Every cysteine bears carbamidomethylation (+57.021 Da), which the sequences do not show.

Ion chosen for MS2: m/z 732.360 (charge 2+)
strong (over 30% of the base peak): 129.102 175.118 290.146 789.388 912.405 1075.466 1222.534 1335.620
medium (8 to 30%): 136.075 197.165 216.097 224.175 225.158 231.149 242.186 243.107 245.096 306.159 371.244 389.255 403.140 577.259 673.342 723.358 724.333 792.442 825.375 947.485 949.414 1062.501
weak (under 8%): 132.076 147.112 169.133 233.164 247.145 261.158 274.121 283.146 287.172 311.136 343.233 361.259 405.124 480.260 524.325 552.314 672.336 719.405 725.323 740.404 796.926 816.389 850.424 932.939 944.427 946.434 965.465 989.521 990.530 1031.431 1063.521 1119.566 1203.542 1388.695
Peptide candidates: {"KLFYSTFATDDR": "high, 99%"}
Mods: none; Calculated mass: 1462.7092 Da; Cleavages seen: 9 of 11; From protein: Enoyl-CoA hydratase, mitochondrial (ECHS1, P30084); Taxon: Homo sapiens; Order not shown by the fragments: A8-D10
Marked peaks:
175.118  y1
290.146  y2
577.259  y5
724.333  y6
825.375  y7
912.405  y8
1075.466  y9
1222.534  y10
1335.620  y11
242.186  b2
389.255  b3
552.314  b4
740.404  b6
224.175  b2-H2O
225.158  b2-NH3
371.244  b3-H2O
361.259  a3
524.325  a4
723.358  precursor-H2O++
233.164  internal LF-CO
261.158  internal LF
136.075  imm. Y

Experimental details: The sample was prepared from Homo sapiens. Sample details: material: retinal pigment epithelium, organelle-enriched fraction; clinical group: early AMD (Minnesota Grading System stage 2). The proteins had been digested by trypsin. Run on Orbitrap Fusion Lumos.